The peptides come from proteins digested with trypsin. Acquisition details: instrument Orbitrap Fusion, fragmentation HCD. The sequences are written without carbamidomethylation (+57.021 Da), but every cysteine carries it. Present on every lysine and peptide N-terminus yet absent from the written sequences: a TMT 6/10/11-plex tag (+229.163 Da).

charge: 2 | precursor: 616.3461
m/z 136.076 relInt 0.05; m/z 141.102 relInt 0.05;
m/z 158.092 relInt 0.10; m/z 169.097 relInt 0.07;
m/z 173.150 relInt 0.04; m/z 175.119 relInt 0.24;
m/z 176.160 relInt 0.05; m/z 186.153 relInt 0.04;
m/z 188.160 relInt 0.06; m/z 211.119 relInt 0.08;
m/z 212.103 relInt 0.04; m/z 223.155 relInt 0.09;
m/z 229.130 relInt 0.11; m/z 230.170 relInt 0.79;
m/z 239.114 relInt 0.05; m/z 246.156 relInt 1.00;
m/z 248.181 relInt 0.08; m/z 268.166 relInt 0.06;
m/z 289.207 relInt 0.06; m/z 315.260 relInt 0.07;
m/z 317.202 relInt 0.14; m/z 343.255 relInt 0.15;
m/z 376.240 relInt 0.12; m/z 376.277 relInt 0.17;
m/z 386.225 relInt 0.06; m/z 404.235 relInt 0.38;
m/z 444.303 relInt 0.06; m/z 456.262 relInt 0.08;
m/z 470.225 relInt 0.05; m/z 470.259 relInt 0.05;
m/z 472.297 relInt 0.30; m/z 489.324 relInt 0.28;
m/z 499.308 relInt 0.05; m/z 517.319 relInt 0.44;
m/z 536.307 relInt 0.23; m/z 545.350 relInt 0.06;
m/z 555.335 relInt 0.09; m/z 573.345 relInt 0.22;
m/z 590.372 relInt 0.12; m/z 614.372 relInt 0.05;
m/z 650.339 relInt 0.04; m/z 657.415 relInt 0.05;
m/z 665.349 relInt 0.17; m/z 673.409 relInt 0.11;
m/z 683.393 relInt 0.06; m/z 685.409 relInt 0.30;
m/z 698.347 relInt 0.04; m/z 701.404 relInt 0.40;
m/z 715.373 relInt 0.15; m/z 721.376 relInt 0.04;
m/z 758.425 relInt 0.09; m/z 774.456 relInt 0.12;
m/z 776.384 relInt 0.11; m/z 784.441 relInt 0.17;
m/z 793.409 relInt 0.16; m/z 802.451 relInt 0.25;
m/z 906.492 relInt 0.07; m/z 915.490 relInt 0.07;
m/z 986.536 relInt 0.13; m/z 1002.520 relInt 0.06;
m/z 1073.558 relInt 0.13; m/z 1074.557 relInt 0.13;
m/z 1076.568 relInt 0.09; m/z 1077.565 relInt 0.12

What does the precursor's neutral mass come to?
Mass (neutral) 1230.678 Da, computed as (m/z − 1.00728) × 2.

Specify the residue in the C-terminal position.
That is arginine (R).

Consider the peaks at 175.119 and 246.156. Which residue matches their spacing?
That is a gap of 71.037, so it matches alanine (A) (residue mass 71.037).

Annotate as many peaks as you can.
175.12 → y1 +R
246.16 → y2 +A
715.37 → y7
915.49 → y9 +SL
317.20 → b1 +S
404.24 → b2 +S
517.32 → b3 +L
614.37 → b4 +P
685.41 → b5 +A
986.54 → b8 +VSD
158.09 → y1-NH3
229.13 → y2-NH3
698.35 → y7-NH3
386.23 → b2-H2O
499.31 → b3-H2O
289.21 → a1
376.24 → a2
489.32 → a3
657.42 → a5
141.10 → internal-PA-CO
169.10 → internal-PA
268.17 → internal-PAV
470.23 → internal-PAVSD
230.17 → intact tag

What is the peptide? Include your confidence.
{"SSLPAVSDAR": 0.99}
Probably mixed in: LETQTHIQECK [z=3] - y1 376.28, b2 472.30, y2 536.31, b3 573.35, y3 665.35, b4 701.40, y4 793.41, b5 802.45, y5 906.49